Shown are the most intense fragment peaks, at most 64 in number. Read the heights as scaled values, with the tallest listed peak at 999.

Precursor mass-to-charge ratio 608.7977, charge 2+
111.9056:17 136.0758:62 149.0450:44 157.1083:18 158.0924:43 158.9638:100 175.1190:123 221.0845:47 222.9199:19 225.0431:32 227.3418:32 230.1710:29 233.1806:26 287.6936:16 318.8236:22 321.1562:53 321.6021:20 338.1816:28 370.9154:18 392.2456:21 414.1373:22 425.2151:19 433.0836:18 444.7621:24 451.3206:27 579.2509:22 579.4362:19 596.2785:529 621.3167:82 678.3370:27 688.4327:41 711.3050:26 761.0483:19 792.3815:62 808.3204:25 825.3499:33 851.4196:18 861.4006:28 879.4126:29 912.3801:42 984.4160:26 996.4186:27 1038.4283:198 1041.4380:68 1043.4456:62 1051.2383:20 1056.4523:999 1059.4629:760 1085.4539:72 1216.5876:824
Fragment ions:
mz,ion
175.1190,y1 +R
338.1816,y2 +Y
425.2151,y3 +S
596.2785,y5 +GN
711.3050,y6 +D
825.3499,y7 +N
392.2456,b1 +[TMTpro]-S
621.3167,b3 +ND
678.3370,b4 +G
792.3815,b5 +N
879.4126,b6 +S
157.1083,y1-H2O
158.0924,y1-NH3
321.1562,y2-NH3
579.2509,y5-NH3
808.3204,y7-NH3
861.4006,b6-H2O
851.4196,a6
1216.5876,prec
136.0758,imm. Y
What it could be: {"[TMTpro]-SNDGNSYR": "99%"}
PTMs: a TMTpro tag on the N-terminus
Molecular formula: C43[13C]7H78N14[15N]2O19
Precursor error: +0.3 ppm
Bond coverage: 7 of 7
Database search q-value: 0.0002
Observed mass: 1215.581 Da
Order taken from the database: none

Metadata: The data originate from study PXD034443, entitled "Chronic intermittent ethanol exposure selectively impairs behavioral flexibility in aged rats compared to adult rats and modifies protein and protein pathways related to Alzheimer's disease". The material is from Rattus norvegicus. The sample: material: hippocampus; time: aged (70 weeks old at start); tmt mix: ethanol gavage and water gavage rats; fraction: 11. Enzymatic digestion was performed using trypsin. Spectra were acquired on Q Exactive HF.